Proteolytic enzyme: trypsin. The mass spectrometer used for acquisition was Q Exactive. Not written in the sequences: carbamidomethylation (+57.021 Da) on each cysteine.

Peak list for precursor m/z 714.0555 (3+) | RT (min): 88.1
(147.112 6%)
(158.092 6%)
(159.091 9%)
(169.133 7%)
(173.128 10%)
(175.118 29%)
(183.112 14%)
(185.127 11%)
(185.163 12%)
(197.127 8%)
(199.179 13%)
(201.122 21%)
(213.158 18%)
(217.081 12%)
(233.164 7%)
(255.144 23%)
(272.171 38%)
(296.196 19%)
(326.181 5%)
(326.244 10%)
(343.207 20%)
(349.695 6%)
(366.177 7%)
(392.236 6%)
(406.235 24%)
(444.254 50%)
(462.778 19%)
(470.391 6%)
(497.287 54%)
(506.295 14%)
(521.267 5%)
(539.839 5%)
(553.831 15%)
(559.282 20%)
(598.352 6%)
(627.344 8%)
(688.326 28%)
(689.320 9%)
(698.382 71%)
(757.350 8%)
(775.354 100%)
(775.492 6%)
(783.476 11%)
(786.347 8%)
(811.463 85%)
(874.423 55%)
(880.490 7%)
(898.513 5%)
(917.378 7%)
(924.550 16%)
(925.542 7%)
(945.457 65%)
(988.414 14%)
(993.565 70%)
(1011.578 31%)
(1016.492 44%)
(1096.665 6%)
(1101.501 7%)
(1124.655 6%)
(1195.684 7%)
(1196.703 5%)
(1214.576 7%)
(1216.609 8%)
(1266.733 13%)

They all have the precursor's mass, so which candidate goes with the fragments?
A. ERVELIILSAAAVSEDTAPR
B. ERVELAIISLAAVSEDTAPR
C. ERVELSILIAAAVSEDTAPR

It is B, ERVELAIISLAAVSEDTAPR.

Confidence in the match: 0.99
Fragment assignments: 158.092 is y(1)-NH3+; 173.128 is IS-CO internal; 175.118 is y(1)+; 183.112 is IS-H2O internal; 185.127 is LA internal; 201.122 is IS internal; 217.081 is SE internal; 255.144 is y(2)-NH3+; 272.171 is y(2)+; 326.181 is y(3)-NH3+; 343.207 is y(3)+; 349.695 is b(6)++; 406.235 is b(7)++; 444.254 is y(4)+; 462.778 is b(8)++; 497.287 is b(9)-H2O++; 506.295 is b(9)++; 553.831 is b(10)-H2O++; 559.282 is y(5)+; 598.352 is b(11)++; 627.344 is b(5)+; 688.326 is y(6)+; 698.382 is b(6)+; 757.350 is y(7)-H2O+; 775.354 is y(7)+; 811.463 is b(7)+; 874.423 is y(8)+; 924.550 is b(8)+; 945.457 is y(9)+; 993.565 is b(9)-H2O+; 1011.578 is b(9)+; 1016.492 is y(10)+; 1096.665 is a(10)+; 1124.655 is b(10)+; 1216.609 is y(12)+; 1266.733 is b(12)+